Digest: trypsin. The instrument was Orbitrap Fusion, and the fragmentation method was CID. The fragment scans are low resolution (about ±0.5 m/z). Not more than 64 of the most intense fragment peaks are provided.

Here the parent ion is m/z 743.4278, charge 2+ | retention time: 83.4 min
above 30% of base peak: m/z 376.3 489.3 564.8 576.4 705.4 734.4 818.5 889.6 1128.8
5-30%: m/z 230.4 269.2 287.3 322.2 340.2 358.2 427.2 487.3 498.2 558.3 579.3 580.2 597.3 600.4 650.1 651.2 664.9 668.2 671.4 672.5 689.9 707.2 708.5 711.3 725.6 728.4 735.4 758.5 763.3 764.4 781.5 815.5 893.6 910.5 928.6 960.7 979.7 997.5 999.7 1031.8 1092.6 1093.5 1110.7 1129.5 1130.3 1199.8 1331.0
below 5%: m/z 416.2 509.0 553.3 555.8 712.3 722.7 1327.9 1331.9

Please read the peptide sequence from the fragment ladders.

The precursor ion (m/z 743.4278, charge 2+) has a neutral mass of 1484.841 Da.

y series, C-terminal residue first, counted from water plus a proton (19.018):
y1 376.3: +357.3 = K(+229.16)
y2 489.3: +113.0 = L/I
y3 576.4: +87.1 = S
y4 705.4: +129.0 = E
y5 818.5: +113.1 = L/I
y6 889.6: +71.1 = A
y7 960.7: +71.1 = A
y9 1128.8: +168.1 = a gap that may be A + P (this step gives no order)
y10 1199.8: +71.0 = A
MH+ - last y ion: 286.0 = a gap of unknown composition

Here is the b series, read from the N-terminus and starting from a proton (1.007):
b? 287.3: +286.3 = a gap of unknown composition
b? 358.2: +70.9 = A
b? 597.3: +239.1 = a gap of unknown composition
b? 781.5: +184.2 = a gap that may be A + L/I, or P + S (this step gives no order)
b? 910.5: +129.0 = E
b? 997.5: +87.0 = S
From the last b ion to the whole peptide (MH+, less water): 470.3 = a gap that may be K(+229.16) + L/I (this step gives no order)

What the steps support is <286.3>A<168.1>AALESLK[TMT6plex]; they leave the rest open. Leu and Ile weigh the same, so both are written L.

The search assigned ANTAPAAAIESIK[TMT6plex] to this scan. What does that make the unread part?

The gap of 286.3 is ANT, calculated 286.128.
The gap of 168.1 is PA, calculated 168.090.
Peptide mass: 1484.840 Da (calculated).

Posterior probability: 0.99
Interpreted peaks: {"376.3": "y1", "489.3": "y2", "576.4": "y3", "705.4": "y4", "818.5": "y5", "889.6": "y6", "960.7": "y7", "1128.8": "y9", "564.8": "y9²⁺", "1199.8": "y10", "600.4": "y10²⁺", "287.3": "b3", "358.2": "b4", "597.3": "b7", "781.5": "b9", "910.5": "b10", "997.5": "b11", "269.2": "b3-H2O", "340.2": "b4-H2O", "579.3": "b7-H2O", "763.3": "b9-H2O", "764.4": "b9-NH3", "1092.6": "b12-H2O", "427.2": "a5", "498.2": "a6", "651.2": "y11²⁺ or b8-NH3", "1110.7": "y9-H2O or b12", "734.4": "precursor-H2O²⁺"}